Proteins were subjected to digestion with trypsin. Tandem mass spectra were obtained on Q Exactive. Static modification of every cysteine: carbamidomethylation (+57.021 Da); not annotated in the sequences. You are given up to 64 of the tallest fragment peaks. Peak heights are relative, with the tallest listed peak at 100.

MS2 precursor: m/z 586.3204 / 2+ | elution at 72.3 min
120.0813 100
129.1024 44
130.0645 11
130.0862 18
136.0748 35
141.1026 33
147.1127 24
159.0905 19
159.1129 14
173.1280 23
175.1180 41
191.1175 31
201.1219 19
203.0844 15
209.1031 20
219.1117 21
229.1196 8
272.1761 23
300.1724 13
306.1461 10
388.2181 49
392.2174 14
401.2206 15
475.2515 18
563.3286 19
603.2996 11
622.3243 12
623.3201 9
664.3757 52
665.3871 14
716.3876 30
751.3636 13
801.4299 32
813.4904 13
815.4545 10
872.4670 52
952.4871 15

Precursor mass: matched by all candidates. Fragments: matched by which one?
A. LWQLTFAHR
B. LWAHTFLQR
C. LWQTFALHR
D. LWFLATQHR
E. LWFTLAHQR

LWAHTFLQR, listed as B. Matched b and y fragment ions: 3 for A, 7 for B, 3 for C, 3 for D and 3 for E.

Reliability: 99%
Annotation:
imm F: 120.08
y(5): 664.38
y(7): 872.47
y(1): 175.12
y(6): 801.43
a(2): 272.18
internal-AH: 209.10
imm W: 159.09
y(4): 563.33
y(6)(2+): 401.22
y(6)-18(2+): 392.22
b(2): 300.17